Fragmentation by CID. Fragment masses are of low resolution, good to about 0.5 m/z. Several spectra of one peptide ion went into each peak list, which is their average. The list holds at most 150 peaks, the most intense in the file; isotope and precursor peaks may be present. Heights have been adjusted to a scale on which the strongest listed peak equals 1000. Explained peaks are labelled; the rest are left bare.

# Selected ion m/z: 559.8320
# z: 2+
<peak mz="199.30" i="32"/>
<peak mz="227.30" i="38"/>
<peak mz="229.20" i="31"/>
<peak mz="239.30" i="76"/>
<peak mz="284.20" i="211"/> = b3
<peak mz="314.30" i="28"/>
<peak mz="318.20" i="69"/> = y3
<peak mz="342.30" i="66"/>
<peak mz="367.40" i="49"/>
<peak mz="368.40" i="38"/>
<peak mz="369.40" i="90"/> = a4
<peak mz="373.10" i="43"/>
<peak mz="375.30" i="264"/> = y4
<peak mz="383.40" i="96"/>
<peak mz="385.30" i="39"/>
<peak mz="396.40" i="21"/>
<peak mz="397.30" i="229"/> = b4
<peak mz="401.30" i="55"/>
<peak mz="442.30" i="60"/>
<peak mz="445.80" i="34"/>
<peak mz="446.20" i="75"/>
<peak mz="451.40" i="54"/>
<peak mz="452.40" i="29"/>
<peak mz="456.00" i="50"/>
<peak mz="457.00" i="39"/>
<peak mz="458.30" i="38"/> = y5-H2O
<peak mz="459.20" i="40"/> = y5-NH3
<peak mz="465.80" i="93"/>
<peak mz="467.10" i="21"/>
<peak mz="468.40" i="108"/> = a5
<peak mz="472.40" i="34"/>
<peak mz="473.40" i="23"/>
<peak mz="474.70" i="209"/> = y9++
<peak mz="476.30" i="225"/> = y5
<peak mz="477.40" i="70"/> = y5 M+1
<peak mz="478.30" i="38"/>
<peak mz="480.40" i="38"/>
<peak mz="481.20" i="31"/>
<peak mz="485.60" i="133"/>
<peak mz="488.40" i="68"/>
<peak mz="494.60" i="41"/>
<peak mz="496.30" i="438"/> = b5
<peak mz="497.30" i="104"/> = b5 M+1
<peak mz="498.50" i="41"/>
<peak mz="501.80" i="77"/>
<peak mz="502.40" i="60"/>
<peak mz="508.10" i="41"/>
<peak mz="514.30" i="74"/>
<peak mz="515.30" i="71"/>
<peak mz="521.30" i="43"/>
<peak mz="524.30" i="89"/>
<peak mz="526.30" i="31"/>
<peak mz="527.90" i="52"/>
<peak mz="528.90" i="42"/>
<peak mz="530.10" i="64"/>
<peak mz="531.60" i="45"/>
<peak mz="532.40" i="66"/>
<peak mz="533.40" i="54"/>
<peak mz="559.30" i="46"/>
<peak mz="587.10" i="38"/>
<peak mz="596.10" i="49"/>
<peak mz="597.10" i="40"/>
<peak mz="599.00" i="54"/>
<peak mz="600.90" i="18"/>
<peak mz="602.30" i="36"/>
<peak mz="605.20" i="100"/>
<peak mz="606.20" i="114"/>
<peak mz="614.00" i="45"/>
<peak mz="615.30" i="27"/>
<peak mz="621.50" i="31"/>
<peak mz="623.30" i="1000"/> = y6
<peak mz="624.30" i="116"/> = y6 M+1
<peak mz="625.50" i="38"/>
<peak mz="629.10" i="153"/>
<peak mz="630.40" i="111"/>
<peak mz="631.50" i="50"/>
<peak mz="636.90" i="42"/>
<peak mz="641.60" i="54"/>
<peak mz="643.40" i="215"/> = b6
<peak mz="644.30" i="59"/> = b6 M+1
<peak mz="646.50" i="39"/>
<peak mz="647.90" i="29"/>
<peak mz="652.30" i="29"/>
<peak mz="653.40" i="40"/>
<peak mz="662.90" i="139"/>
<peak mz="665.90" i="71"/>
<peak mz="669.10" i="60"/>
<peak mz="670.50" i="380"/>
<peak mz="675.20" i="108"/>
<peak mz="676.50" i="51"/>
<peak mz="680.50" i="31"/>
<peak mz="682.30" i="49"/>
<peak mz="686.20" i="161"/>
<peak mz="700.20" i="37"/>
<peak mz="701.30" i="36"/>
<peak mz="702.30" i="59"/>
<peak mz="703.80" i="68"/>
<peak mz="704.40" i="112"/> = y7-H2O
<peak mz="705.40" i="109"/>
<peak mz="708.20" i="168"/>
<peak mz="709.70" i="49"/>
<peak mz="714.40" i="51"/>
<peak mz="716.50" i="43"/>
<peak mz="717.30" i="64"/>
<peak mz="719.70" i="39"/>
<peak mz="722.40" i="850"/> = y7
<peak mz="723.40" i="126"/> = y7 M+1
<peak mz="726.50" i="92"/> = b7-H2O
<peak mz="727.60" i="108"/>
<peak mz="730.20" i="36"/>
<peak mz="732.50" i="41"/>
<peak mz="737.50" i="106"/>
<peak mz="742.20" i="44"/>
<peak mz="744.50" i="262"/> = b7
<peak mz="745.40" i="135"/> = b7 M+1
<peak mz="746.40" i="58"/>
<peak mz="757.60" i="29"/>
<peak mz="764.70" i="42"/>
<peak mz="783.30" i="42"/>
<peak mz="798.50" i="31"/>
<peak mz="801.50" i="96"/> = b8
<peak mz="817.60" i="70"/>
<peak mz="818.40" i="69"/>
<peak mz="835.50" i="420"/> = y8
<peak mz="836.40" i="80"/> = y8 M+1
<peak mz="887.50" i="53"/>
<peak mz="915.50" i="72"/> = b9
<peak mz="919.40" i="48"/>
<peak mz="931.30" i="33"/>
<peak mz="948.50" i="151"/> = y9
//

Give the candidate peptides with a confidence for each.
{"GIIIVFTGNGK": 0.99}

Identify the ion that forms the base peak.
Peak m/z 623.30 -> y6: the last 6 residues (FTGNGK), charge 1+.